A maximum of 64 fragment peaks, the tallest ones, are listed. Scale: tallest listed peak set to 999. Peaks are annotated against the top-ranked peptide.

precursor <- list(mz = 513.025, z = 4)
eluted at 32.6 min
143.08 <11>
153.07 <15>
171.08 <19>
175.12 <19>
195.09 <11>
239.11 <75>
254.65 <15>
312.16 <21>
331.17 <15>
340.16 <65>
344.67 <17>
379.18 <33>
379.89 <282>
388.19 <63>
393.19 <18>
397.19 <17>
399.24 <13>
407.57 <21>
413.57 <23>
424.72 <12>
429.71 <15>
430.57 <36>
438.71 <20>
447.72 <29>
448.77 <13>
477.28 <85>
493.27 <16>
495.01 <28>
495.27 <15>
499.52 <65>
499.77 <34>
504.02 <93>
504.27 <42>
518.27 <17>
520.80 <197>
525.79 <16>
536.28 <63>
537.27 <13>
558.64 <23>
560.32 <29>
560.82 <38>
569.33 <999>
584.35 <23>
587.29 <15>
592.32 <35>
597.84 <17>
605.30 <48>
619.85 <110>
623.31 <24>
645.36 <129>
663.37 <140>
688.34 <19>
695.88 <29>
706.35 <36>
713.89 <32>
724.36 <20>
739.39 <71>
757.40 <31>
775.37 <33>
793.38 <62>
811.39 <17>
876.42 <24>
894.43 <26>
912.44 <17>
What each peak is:
- y1, 175.12
- y5, 584.35
- y7++, 399.24
- y8++, 448.77
- y9++, 477.28
- y10++, 520.80
- y11++, 569.33
- y11+++, 379.89
- y12++, 619.85
- y12+++, 413.57
- y13++, 663.37
- y14++, 713.89
- y15++, 757.40
- b2, 239.11
- b3, 340.16
- b5, 536.28
- b6, 623.31
- b6++, 312.16
- b7, 724.36
- b8, 811.39
- b9, 912.44
- y11-H2O++, 560.32
- y11-NH3++, 560.82
- b5-H2O, 518.27
- b6-H2O, 605.30
- b7-H2O, 706.35
- b8-H2O, 793.38
- b8-H2O++, 397.19
- b9-H2O, 894.43
- b9-H2O++, 447.72
Rank 1: THTPVSTSTPSGVGRPVNVR
ID confidence: very high
Close rivals: none
Elemental formula: C86H145N29O29
Theoretical neutral mass: 2048.0763 Da
Intensity explained: 71%
Bonds covered: 13 of 19
Measured neutral mass: 2048.071 Da

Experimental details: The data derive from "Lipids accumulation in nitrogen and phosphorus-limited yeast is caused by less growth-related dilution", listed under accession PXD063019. Species listed for the study: Yarrowia lipolytica and Rhodotorula toruloides. Sample details: strain: IFO0880; material: cells; method: label-free data-dependent acquisition, Orbitrap Fusion Lumos. Proteins were subjected to digestion with trypsin. Fragmentation mode: HCD.